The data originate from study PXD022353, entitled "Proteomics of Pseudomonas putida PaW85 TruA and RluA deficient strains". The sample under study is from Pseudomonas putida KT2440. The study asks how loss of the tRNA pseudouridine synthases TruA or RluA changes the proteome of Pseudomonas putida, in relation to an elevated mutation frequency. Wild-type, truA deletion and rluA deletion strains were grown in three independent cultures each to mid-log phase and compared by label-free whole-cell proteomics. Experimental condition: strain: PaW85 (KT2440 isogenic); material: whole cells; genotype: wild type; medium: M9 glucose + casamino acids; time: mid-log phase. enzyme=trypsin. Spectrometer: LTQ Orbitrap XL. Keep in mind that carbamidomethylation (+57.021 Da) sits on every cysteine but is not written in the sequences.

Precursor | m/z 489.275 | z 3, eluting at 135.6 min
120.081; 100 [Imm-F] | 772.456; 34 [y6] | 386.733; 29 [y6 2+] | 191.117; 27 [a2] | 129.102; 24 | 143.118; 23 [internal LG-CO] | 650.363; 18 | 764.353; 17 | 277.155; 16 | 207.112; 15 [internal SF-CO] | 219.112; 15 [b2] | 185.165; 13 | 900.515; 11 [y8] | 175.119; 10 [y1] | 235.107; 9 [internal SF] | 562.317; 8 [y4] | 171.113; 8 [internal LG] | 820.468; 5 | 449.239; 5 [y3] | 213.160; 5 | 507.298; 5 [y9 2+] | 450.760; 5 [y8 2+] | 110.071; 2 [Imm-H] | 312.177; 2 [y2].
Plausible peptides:
#1 FASFLGAPIIHHR 99%
Modified residues: none
Chemical formula: C70H104N20O15
Calculated mass: 1464.7990 Da
Explained intensity: 76%
Backbone bonds with an ion: 8 of 12
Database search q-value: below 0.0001
Protein: phosphoenolpyruvate--protein phosphotransferase (ptsP, Q88CN5)
Taxon: Pseudomonas putida
Precursor neutral mass: 1464.803 Da